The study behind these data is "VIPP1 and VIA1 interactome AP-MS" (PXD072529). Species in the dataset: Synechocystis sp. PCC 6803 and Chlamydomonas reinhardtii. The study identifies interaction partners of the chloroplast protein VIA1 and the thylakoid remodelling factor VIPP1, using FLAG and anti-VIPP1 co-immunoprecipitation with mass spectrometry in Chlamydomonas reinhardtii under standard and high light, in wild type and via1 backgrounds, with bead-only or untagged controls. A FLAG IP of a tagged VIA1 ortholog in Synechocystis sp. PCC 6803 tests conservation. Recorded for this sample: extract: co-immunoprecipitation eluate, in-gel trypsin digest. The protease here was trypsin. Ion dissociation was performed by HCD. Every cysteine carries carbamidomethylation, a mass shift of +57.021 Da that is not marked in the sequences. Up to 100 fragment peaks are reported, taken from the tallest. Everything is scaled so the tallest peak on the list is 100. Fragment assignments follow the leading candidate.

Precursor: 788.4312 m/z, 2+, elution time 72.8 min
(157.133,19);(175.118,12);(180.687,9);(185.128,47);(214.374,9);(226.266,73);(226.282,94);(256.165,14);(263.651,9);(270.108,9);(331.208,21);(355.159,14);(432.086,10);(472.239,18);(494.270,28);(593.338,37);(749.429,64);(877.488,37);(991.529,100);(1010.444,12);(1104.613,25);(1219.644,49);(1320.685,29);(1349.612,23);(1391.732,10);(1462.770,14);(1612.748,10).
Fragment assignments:
a2+ 157.13
y1+ 175.12
b2+ 185.13
b3+ 256.17
y3+ 331.21
b5+ 472.24
y4+ 494.27
y5+ 593.34
y7+ 749.43
y8+ 877.49
y9+ 991.53
y10+ 1104.61
y11+ 1219.64
y12+ 1320.69
y13+ 1391.73
y14+ 1462.77
Top hit: IAATDLNQGVVYGVR
Reliability: confident
Runners-up: none found
Mods: none; Calculated monoisotopic mass: 1574.8417 Da; Backbone bonds with an ion: 12 of 14; From protein: UDP-sulfoquinovose synthase (SQD1, Q763T6); Residues: 283-297; Protein's organism: Chlamydomonas reinhardtii; Neutral mass: 1574.848 Da; Stretches of unproven order: G9-V10, G13-V14